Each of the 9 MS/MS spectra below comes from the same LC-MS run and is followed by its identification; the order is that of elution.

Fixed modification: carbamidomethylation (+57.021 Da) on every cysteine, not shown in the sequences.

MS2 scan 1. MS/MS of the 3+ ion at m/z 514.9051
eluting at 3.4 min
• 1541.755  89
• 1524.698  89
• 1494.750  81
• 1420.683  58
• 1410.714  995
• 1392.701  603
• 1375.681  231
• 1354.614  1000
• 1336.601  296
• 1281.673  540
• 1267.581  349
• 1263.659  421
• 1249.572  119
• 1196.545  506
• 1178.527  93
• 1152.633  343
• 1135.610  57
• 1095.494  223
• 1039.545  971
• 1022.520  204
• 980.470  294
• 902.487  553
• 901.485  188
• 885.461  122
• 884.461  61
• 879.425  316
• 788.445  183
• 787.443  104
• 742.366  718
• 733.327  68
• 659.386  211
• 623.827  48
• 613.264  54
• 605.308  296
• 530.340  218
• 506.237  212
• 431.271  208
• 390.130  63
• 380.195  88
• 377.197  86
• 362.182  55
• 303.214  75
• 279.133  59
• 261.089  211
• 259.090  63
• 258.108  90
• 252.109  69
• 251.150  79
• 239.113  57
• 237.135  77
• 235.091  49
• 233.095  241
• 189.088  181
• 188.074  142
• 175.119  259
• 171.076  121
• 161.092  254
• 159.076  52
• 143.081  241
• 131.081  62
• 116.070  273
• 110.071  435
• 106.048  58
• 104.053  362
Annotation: 175.119 is y1 +R | 377.197 is y3 +MA | 506.237 is y4 +E | 605.308 is y5 +V | 742.366 is y6 +H | 879.425 is y7 +H | 980.470 is y8 +T | 1095.494 is y9 +D | 1196.545 is y10 +T | 1267.581 is y11 +A | 1354.614 is y12 +S | 189.088 is b2 +ST | 1178.527 is y10-H2O | 1249.572 is y11-H2O | 1336.601 is y12-H2O | 171.076 is b2-H2O | 258.108 is b3-H2O | 161.092 is a2 | 131.081 is int(SA-CO) | 159.076 is int(SA) | 233.095 is int(EM-CO) | 237.135 is int(HV) | 239.113 is int(TH) | 261.089 is int(EM) | 104.053 is imm. M | 110.071 is imm. H
Top hit: STSATDTHHVEMAR, 99%
Mass error: +2.7 ppm | Bond coverage: 11 of 13

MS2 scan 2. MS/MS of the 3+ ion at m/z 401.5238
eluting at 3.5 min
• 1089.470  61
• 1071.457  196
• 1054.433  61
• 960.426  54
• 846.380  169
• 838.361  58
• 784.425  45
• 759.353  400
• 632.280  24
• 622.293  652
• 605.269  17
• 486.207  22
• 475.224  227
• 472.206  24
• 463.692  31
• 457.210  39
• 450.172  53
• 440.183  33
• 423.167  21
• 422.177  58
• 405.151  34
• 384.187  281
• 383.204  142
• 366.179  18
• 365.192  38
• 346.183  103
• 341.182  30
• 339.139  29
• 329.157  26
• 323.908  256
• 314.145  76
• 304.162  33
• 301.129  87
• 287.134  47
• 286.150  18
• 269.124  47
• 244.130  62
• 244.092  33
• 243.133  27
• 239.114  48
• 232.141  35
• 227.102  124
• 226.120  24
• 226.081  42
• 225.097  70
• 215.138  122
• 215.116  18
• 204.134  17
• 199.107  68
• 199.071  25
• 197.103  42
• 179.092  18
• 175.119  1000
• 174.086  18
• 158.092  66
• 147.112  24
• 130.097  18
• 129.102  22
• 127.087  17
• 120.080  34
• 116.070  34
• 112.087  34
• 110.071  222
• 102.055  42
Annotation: 175.119 is y1 +R | 232.141 is y2 +G | 346.183 is y3 +N | 475.224 is y4 +E | 622.293 is y5 +F | 759.353 is y6 +H | 846.380 is y7 +S | 960.426 is y8 +N | 1089.470 is y9 +E | 243.133 is b2 +LE | 158.092 is y1-NH3 | 215.116 is y2-NH3 | 329.157 is y3-NH3 | 457.210 is y4-H2O | 605.269 is y5-NH3 | 472.206 is y8-NH3(2+) | 1071.457 is y9-H2O | 215.138 is a2 | 197.103 is int(SH-CO) | 225.097 is int(SH) | 226.081 is int(EN-H2O) | 244.092 is int(EN) | 339.139 is int(NSH) | 486.207 is int(NSHF) | 102.055 is imm. E | 110.071 is imm. H | 112.087 is imm. R-NH3 | 120.080 is imm. F
Top hit: LENSHFENGR, 99%
Mass error: +1.6 ppm | Bond coverage: 9 of 9

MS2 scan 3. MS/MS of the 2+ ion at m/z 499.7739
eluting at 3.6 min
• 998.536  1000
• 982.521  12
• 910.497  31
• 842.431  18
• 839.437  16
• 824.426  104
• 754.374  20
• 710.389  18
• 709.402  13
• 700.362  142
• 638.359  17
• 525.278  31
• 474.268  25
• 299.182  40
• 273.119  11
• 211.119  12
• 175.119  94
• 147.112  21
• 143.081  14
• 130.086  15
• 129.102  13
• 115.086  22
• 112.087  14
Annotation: 175.119 is y1 +R | 474.268 is y4 +IAD | 700.362 is y6 +PE | 143.081 is b2 +AA | 299.182 is b3 +R | 525.278 is b5 +PE | 638.359 is b6 +I | 709.402 is b7 +A | 824.426 is b8 +D | 273.119 is y2-NH3 | 839.437 is y7-NH3 | 115.086 is a2 | 998.536 is prec | 112.087 is imm. R-NH3
Top hit: AARPEIADR, 99%
Mass error: +2.8 ppm | Bond coverage: 6 of 8

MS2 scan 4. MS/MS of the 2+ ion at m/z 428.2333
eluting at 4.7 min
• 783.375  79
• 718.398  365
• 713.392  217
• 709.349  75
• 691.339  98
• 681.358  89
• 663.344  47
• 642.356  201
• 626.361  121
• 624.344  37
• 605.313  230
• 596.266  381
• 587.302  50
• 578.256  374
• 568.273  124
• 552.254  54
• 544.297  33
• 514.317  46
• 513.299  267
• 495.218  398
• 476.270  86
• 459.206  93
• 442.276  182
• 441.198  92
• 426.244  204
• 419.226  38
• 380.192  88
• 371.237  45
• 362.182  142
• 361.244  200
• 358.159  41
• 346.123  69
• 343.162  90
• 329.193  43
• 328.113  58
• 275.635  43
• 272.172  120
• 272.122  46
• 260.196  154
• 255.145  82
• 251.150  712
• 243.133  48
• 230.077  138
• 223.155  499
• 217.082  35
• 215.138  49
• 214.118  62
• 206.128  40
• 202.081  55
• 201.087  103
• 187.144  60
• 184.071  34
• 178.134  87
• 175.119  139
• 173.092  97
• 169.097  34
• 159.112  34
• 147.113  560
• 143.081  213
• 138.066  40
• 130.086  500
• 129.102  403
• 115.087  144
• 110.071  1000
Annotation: 147.113 is y1 +K | 260.196 is y2 +L | 361.244 is y3 +T | 476.270 is y4 +D | 605.313 is y5 +E | 718.398 is y6 +L | 251.150 is b2 +HL | 380.192 is b3 +E | 495.218 is b4 +D | 596.266 is b5 +T | 709.349 is b6 +L | 129.102 is y1-H2O | 130.086 is y1-NH3 | 587.302 is y5-H2O | 362.182 is b3-H2O | 578.256 is b5-H2O | 691.339 is b6-H2O | 223.155 is a2 | 568.273 is a5 | 681.358 is a6 | 419.226 is prec-H2O(2+) | 187.144 is int(TL-CO) | 215.138 is int(TL) | 217.082 is int(DT) | 243.133 is int(LE) | 328.113 is int(EDT-H2O) | 346.123 is int(EDT) | 358.159 is int(LED) | 459.206 is int(LEDT) | 110.071 is imm. H
Top hit: HLEDTLK, 99%
Mass error: +2.6 ppm | Bond coverage: 6 of 6

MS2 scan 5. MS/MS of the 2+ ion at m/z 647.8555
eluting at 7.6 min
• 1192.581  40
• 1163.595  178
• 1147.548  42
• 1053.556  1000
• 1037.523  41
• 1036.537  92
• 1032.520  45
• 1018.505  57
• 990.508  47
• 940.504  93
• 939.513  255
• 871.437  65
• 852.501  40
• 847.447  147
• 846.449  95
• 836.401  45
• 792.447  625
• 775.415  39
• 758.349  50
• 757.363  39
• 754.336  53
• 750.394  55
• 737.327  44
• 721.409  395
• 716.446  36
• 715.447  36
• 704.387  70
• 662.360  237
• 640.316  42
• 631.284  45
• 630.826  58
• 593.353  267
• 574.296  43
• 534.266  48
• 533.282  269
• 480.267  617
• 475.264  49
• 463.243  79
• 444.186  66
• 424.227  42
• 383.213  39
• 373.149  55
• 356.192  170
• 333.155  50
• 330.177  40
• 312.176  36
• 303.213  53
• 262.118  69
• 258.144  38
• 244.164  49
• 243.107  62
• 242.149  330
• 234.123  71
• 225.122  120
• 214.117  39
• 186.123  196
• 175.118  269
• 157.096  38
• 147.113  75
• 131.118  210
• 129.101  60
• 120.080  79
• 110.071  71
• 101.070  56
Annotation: 175.118 is y1 +R | 312.176 is y2 +H | 383.213 is y3 +A | 480.267 is y4 +P | 593.353 is y5 +L | 721.409 is y6 +Q | 792.447 is y7 +A | 939.513 is y8 +F | 1053.556 is y9 +N | 242.149 is b2 +LQ | 356.192 is b3 +N | 574.296 is b5 +FA | 463.243 is y4-NH3 | 704.387 is y6-NH3 | 775.415 is y7-NH3 | 1036.537 is y9-NH3 | 225.122 is b2-NH3 | 234.123 is int(NF-CO) | 243.107 is int(QN) | 262.118 is int(NF) | 333.155 is int(NFA) | 101.070 is imm. Q | 110.071 is imm. H | 120.080 is imm. F
Top hit: LQNFAQLPAHR, 99%
Mass error: +1.7 ppm | Bond coverage: 9 of 10

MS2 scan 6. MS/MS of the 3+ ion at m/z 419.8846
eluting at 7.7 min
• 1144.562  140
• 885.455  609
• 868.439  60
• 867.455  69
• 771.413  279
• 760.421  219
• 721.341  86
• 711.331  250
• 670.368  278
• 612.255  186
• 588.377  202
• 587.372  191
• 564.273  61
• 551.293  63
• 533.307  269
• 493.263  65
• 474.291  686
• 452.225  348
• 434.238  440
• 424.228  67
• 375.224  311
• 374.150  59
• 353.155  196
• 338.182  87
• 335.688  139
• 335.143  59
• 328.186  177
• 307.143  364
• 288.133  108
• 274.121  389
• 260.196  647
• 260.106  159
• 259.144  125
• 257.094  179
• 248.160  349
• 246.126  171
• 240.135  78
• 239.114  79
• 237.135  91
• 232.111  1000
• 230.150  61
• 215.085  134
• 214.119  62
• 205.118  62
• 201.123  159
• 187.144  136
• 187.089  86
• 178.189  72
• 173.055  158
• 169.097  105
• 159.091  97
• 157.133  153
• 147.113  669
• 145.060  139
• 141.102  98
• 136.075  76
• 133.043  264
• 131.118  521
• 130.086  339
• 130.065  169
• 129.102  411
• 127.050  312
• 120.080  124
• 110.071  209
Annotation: 147.113 is y1 +K | 248.160 is y2 +T | 434.238 is y3 +W | 533.307 is y4 +V | 670.368 is y5 +H | 335.688 is y5(2+) | 771.413 is y6 +T | 885.455 is y7 +N | 1144.562 is y9 +CV | 274.121 is b2 +LC | 129.102 is y1-H2O | 130.086 is y1-NH3 | 230.150 is y2-H2O | 564.273 is y9-NH3(2+) | 246.126 is a2 | 335.143 is int(NTH-H2O) | 338.182 is int(THV) | 353.155 is int(NTH) | 374.150 is int(CVN) | 452.225 is int(VNTH) | 110.071 is imm. H | 133.043 is imm. C(cam) | 159.091 is imm. W
Top hit: LCVNTHVWTK, 99%
Mass error: -1.3 ppm | Bond coverage: 9 of 9

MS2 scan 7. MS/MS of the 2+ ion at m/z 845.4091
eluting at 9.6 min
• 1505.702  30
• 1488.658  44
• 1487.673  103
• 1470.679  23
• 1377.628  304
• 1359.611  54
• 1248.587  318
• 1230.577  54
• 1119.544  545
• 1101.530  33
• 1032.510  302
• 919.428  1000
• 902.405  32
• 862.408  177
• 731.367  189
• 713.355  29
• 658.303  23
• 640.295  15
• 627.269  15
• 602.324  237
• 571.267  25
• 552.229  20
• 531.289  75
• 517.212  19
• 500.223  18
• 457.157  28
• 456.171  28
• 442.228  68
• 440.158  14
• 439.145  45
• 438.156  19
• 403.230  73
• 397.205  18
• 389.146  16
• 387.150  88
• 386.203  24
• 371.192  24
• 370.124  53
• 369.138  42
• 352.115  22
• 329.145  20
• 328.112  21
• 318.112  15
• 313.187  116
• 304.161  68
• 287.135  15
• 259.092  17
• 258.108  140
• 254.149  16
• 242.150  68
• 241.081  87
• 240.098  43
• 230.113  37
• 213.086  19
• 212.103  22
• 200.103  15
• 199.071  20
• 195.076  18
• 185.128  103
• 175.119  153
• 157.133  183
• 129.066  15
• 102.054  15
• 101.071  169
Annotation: 175.119 is y1 +R | 304.161 is y2 +E | 403.230 is y3 +V | 531.289 is y4 +Q | 602.324 is y5 +A | 731.367 is y6 +E | 862.408 is y7 +M | 919.428 is y8 +G | 1032.510 is y9 +L | 1119.544 is y10 +S | 1248.587 is y11 +E | 1377.628 is y12 +E | 185.128 is b2 +AL | 313.187 is b3 +Q | 442.228 is b4 +E | 571.267 is b5 +E | 658.303 is b6 +S | 287.135 is y2-NH3 | 386.203 is y3-NH3 | 713.355 is y6-H2O | 902.405 is y8-NH3 | 1101.530 is y10-H2O | 1230.577 is y11-H2O | 1359.611 is y12-H2O | 1487.673 is y13-H2O | 1488.658 is y13-NH3 | 640.295 is b6-H2O | 157.133 is a2 | 200.103 is int(AQ) | 230.113 is int(QE-CO) | 240.098 is int(QE-H2O) | 241.081 is int(EE-H2O) | 242.150 is int(LQ) | 258.108 is int(QE) | 259.092 is int(EE) | 318.112 is int(GME) | 329.145 is int(EAQ) | 369.138 is int(QEE-H2O) | 371.192 is int(LQE) | 387.150 is int(QEE) | 389.146 is int(GMEA) | 101.071 is imm. Q | 102.054 is imm. E
Top hit: ALQEESLGMEAQVER, 99%
Mass error: -0.2 ppm | Bond coverage: 13 of 14

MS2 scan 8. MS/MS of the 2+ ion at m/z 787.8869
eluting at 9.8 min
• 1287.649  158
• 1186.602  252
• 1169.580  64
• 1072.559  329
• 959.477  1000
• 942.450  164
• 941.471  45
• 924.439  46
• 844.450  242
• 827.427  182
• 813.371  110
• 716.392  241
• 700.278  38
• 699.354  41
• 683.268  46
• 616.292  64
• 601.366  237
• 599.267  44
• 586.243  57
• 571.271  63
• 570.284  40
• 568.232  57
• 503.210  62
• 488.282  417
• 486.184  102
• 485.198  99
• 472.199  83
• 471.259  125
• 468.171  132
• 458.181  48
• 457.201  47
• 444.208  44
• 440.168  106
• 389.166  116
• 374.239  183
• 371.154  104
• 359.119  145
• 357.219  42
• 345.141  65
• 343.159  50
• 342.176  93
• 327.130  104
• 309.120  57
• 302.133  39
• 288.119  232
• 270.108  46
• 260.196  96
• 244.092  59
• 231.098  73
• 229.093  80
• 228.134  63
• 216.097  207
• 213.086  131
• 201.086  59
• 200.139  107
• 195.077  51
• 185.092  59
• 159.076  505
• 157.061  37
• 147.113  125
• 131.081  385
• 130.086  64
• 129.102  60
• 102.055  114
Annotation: 147.113 is y1 +K | 260.196 is y2 +L | 374.239 is y3 +N | 488.282 is y4 +N | 601.366 is y5 +I | 716.392 is y6 +D | 844.450 is y7 +Q | 959.477 is y8 +D | 1072.559 is y9 +I | 1186.602 is y10 +N | 1287.649 is y11 +T | 159.076 is b2 +SA | 288.119 is b3 +E | 389.166 is b4 +T | 503.210 is b5 +N | 616.292 is b6 +I | 129.102 is y1-H2O | 130.086 is y1-NH3 | 471.259 is y4-NH3 | 827.427 is y7-NH3 | 941.471 is y8-H2O | 942.450 is y8-NH3 | 1169.580 is y10-NH3 | 270.108 is b3-H2O | 371.154 is b4-H2O | 485.198 is b5-H2O | 486.184 is b5-NH3 | 599.267 is b6-NH3 | 131.081 is a2 | 200.139 is int(NI-CO) | 201.086 is int(AE) | 213.086 is int(ET-H2O) | 216.097 is int(TN) | 228.134 is int(NI) | 229.093 is int(NN) | 231.098 is int(ET) | 244.092 is int(DQ) | 302.133 is int(AET) | 327.130 is int(ETN-H2O) | 342.176 is int(INN) | 343.159 is int(NID) | 345.141 is int(ETN) | 359.119 is int(DQD) | 444.208 is int(TNID) | 457.201 is int(DINN) | 102.055 is imm. E
Top hit: SAETNIDQDINNLK, 99%
Mass error: +0.6 ppm | Bond coverage: 12 of 13

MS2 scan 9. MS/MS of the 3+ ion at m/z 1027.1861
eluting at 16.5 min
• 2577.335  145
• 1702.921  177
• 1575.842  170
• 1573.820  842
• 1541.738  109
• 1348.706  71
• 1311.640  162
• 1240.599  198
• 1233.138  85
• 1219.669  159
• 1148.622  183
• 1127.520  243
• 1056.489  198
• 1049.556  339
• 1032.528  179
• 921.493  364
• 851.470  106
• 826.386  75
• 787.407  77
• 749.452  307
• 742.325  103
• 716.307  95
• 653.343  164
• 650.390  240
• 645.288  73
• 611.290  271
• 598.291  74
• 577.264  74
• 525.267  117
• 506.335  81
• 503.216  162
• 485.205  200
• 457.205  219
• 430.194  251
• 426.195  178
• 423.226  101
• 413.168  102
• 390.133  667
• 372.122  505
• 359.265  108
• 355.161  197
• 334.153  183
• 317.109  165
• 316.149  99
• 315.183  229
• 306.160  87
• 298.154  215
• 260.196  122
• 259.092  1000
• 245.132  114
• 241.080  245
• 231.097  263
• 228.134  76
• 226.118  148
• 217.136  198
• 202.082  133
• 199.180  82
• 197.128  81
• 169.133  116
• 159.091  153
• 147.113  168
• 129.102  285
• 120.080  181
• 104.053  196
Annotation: 147.113 is y1 +K | 260.196 is y2 +L | 359.265 is y3 +V | 506.335 is y4 +F | 650.390 is y6 +GS | 749.452 is y7 +V | 921.493 is y9 +GD | 1049.556 is y10 +Q | 1148.622 is y11 +V | 1219.669 is y12 +A | 1348.706 is y13 +E | 1573.820 is y15 +PQ | 787.407 is y15(2+) | 851.470 is y16(2+) +K | 2577.335 is y23 | 259.092 is b2 +EE | 390.133 is b3 +M | 503.216 is b4 +L | 129.102 is y1-H2O | 1032.528 is y10-NH3 | 241.080 is b2-H2O | 372.122 is b3-H2O | 485.205 is b4-H2O | 598.291 is b5-H2O | 231.097 is a2 | 202.082 is int(NS) | 217.136 is int(ML-CO) | 226.118 is int(PQ) | 228.134 is int(LN) | 245.132 is int(ML) | 306.160 is int(FW-CO) | 315.183 is int(WK) | 316.149 is int(SDI) | 317.109 is int(NSD) | 334.153 is int(FW) | 355.161 is int(PQE) | 426.195 is int(PQEA) | 430.194 is int(LNSD) | 525.267 is int(PQEAV) | 104.053 is imm. M | 120.080 is imm. F | 159.091 is imm. W
Top hit: EEMLLNSDIFWKPQEAVQGDVGSFVLK, 99%
Mass error: -0.2 ppm | Bond coverage: 16 of 26

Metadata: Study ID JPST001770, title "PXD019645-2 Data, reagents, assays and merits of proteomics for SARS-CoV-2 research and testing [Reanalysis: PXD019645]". Cell line proteomes, deep-scale with peptide fractionation; LC-MS/MS on an Orbitrap Fusion Lumos; reanalysed with MaxQuant. Digestion of the proteins employed trypsin. The experiment used Orbitrap Fusion Lumos as its mass spectrometer.